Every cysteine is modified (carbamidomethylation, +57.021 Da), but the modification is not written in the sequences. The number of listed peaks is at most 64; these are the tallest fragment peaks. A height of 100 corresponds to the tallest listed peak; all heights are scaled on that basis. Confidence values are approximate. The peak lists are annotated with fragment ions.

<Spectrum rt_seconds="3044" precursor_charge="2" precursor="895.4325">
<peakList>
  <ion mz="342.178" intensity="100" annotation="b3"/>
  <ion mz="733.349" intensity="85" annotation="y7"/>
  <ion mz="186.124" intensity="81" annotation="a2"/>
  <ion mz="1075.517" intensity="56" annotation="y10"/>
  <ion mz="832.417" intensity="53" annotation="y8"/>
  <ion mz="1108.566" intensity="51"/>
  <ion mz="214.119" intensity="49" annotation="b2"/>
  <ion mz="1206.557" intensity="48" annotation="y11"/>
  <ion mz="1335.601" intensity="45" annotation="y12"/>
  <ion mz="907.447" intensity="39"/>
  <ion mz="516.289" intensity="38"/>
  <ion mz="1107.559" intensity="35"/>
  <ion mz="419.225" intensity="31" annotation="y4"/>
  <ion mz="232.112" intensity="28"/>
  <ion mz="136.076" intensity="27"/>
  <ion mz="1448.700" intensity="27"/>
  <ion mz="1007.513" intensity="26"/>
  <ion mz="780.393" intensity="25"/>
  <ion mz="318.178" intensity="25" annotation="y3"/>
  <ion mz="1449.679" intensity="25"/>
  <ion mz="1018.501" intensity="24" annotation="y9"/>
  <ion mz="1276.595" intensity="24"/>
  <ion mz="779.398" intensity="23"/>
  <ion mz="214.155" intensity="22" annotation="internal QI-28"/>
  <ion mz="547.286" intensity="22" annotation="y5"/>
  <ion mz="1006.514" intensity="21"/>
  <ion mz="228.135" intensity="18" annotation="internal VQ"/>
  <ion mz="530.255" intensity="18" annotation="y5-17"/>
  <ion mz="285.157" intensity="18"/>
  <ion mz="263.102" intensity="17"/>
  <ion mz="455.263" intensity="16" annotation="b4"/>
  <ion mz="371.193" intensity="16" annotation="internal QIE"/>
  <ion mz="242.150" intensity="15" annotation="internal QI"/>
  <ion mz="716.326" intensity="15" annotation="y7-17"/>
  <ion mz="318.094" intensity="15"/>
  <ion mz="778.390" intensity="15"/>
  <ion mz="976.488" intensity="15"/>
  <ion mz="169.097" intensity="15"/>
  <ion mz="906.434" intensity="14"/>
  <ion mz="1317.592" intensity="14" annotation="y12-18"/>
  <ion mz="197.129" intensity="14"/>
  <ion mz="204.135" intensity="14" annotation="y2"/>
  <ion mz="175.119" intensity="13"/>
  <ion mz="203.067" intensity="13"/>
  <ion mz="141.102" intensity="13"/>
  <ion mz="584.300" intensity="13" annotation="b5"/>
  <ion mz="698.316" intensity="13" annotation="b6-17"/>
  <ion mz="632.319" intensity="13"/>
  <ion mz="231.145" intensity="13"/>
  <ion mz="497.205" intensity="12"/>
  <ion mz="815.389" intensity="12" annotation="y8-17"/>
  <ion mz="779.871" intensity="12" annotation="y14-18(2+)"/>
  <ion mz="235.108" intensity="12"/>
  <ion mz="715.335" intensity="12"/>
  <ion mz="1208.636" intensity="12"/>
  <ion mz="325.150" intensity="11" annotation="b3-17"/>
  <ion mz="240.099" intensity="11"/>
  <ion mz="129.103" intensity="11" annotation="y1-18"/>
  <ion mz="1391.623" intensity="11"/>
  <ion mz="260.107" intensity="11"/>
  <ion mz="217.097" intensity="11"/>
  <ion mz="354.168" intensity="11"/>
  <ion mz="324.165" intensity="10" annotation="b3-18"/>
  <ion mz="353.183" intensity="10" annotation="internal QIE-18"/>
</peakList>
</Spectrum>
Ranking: {"NVQIEMGWVGEQTNGK": "firm"}
Modified residues: none
Calculated mass: 1788.8465 Da
Matched intensity: 56%
Observed mass: 1788.850 Da
Order taken from the database: N1-V2, G10-E11, G15-K16

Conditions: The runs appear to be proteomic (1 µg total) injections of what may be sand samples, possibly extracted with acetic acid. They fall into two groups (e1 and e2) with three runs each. Protein cleavage by trypsin. Frag. method: HCD.